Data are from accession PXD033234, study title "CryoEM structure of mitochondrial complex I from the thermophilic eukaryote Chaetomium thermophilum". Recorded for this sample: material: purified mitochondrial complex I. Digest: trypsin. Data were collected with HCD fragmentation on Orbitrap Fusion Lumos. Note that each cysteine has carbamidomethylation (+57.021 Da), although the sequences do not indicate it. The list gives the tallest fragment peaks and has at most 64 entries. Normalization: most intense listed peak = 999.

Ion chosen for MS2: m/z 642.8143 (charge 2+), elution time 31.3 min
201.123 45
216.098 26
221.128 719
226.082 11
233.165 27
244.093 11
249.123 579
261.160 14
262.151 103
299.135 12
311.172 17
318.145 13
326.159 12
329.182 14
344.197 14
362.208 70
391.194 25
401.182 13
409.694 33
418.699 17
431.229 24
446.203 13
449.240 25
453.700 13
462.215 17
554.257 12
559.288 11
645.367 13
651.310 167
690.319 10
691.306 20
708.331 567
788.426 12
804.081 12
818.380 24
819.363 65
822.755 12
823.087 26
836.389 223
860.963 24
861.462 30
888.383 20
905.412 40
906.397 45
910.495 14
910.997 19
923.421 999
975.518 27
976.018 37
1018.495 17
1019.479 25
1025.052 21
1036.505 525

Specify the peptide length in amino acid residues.
11 residues in total.

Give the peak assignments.
m/z 262.15: y2 +SR
m/z 391.19: y3 +E
m/z 554.26: y4 +Y
m/z 651.31: y5 +P
m/z 326.16: y5++
m/z 708.33: y6 +G
m/z 836.39: y7 +Q
m/z 418.70: y7++
m/z 923.42: y8 +S
m/z 462.22: y8++
m/z 1036.51: y9 +I
m/z 249.12: b2 +TF
m/z 362.21: b3 +I
m/z 449.24: b4 +S
m/z 690.32: y6-H2O
m/z 691.31: y6-NH3
m/z 818.38: y7-H2O
m/z 819.36: y7-NH3
m/z 409.69: y7-H2O++
m/z 905.41: y8-H2O
m/z 906.40: y8-NH3
m/z 453.70: y8-NH3++
m/z 1018.50: y9-H2O
m/z 1019.48: y9-NH3
m/z 344.20: b3-H2O
m/z 431.23: b4-H2O
m/z 559.29: b5-H2O
m/z 221.13: a2
m/z 201.12: internal IS
m/z 216.10: internal SQ
m/z 233.17: internal FI-CO
m/z 261.16: internal FI
m/z 311.17: internal ISQ-H2O
m/z 318.15: internal GPY
m/z 329.18: internal ISQ
m/z 446.20: internal QGPY

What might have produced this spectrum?
TFISQGPYESR - 99%

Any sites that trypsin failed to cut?
None present.